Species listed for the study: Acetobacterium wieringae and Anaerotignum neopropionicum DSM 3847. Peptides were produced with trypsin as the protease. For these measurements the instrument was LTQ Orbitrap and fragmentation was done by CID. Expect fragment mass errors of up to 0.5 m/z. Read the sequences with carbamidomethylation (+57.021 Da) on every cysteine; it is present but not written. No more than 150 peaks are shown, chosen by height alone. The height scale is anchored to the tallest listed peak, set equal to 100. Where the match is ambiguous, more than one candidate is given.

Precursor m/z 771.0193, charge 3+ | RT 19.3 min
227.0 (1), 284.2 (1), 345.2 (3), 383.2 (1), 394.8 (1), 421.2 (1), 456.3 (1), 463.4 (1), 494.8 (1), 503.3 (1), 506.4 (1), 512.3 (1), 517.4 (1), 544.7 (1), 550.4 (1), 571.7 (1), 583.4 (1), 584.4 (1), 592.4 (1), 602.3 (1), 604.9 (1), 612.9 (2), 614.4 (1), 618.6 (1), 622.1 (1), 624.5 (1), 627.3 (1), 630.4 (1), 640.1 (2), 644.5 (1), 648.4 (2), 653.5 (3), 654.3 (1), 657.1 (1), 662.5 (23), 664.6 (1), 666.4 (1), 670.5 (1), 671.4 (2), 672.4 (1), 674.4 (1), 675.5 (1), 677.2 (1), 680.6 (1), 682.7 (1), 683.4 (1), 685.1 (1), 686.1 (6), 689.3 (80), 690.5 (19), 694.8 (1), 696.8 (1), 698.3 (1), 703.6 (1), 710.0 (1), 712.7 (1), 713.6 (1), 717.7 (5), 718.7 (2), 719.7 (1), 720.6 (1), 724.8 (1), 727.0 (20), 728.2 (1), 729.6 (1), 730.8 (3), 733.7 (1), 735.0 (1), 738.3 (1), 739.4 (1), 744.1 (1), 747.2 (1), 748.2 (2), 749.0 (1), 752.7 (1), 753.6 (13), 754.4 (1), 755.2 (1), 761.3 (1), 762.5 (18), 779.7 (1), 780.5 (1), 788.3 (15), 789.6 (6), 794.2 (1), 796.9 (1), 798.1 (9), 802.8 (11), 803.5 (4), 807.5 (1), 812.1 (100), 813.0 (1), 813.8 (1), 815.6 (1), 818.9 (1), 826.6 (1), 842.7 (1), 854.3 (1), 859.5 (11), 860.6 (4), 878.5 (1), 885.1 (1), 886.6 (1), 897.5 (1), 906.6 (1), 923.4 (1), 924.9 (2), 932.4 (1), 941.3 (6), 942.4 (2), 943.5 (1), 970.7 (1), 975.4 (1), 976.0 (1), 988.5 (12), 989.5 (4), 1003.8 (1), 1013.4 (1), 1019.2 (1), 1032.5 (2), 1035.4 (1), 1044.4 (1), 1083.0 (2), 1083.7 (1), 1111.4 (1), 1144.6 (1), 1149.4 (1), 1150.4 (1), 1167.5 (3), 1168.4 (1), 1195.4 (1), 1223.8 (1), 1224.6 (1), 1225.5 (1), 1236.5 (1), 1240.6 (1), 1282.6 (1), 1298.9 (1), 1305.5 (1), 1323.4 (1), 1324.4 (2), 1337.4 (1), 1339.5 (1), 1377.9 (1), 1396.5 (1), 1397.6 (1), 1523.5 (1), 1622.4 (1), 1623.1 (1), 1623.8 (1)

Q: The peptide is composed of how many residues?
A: 21 residues.

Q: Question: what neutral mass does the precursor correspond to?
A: Result 2310.036 Da; calc: (m/z − 1.00728) × 3.

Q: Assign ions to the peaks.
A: b11^2+ (612.9); b12^2+ (662.5); y13^2+ (686.1); y6 (689.3); y6 13C (690.5); b13-H2O^2+ (717.7); b13^2+ (727.0); b14-H2O^2+ (753.6); b14^2+ (762.5); y7 (788.3); b15-H2O^2+ (802.8); b15^2+ (812.1); y8 (859.5); y8 13C (860.6); b8 (941.3); b8 13C (942.4); y9 (988.5); y9 13C (989.5); b19^2+ (1032.5); b10 (1167.5); b10 13C (1168.4)

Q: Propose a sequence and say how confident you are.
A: SHPVEM[Oxidation]EDPEGVEAVPETNTK
How sure: firm, 99%

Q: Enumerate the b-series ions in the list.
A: b8, b10, b11, b12, b13, b14, b15 and b19.